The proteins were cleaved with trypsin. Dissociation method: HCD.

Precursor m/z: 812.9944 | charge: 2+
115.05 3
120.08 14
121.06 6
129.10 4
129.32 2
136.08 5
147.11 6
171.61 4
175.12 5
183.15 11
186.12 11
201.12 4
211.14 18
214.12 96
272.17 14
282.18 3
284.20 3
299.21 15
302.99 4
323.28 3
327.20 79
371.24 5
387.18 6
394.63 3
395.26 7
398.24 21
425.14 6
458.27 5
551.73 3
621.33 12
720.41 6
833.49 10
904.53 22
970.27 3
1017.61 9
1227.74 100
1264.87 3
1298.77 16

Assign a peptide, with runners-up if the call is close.
* (carb)-AVLAPLIALVYSVPR	99%

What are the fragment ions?
175.12 = y1; 272.17 = y2; 371.24 = y3; 458.27 = y4; 621.33 = y5; 720.41 = y6; 833.49 = y7; 904.53 = y8; 1017.61 = y9; 1227.74 = y11; 1298.77 = y12; 115.05 = b1; 214.12 = b2; 327.20 = b3; 398.24 = b4; 186.12 = a2; 299.21 = a3; 183.15 = internal PL-28; 211.14 = internal PL; 282.18 = internal LAP; 284.20 = internal VLA; 395.26 = internal LAPL; 136.08 = imm. Y

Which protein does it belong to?
Thioredoxin-related transmembrane protein 2 (TMX2, Q9Y320), residues 2 to 16.

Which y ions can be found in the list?
y1, y2, y3, y4, y5, y6, y7, y8, y9, y11 and y12.

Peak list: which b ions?
b1, b2, b3 and b4.

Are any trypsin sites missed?
It has none.